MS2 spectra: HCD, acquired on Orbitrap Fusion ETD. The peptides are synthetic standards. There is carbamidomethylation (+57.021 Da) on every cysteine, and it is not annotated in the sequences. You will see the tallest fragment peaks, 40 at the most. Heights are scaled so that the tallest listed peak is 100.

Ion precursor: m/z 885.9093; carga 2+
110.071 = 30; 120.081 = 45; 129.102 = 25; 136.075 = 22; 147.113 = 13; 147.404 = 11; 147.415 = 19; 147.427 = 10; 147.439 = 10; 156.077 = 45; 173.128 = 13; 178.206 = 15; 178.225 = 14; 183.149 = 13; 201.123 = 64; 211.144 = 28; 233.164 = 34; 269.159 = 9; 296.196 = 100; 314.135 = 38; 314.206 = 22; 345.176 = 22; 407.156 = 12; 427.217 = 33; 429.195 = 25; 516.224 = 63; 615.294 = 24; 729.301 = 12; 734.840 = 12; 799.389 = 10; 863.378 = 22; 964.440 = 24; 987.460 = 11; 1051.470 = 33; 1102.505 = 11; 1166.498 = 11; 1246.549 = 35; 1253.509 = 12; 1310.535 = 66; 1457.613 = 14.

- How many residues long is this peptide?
  Number of residues: 16.

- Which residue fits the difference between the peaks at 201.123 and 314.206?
  Peak-to-peak difference 113.083; matches leucine or isoleucine (L/I), residue mass 113.084.

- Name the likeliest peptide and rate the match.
  ISLFGSDSTTM[+15.9949]VSCLH
Confidence in the match: 0.99
Also possible: n/a

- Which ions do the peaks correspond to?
  110.071 is imm H; 120.081 is imm F; 156.077 is y1; 173.128 is a2; 201.123 is b2; 269.159 is y2; 296.196 is b3-H2O; 314.206 is b3; 407.156 is internal FGSD; 429.195 is y3; 516.224 is y4; 615.294 is y5; 729.301 is y13++; 799.389 is y7-CH4SO; 863.378 is y7; 964.440 is y8; 987.460 is y9-CH4SO; 1051.470 is y9; 1166.498 is y10; 1246.549 is y12-CH4SO; 1253.509 is y11; 1310.535 is y12; 1457.613 is y13

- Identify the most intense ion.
  The ion b3-H2O accounts for m/z 296.196: the first 3 residues (ISL), charge 1+ after loss of water.

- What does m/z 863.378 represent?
  Identity of m/z 863.378: y7 - the last 7 residues (TMVSCLH), charge 1+.

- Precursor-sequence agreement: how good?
  From the calculated m/z, 885.9055, an error of +4.3 ppm follows.

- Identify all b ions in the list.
  b2 and b3.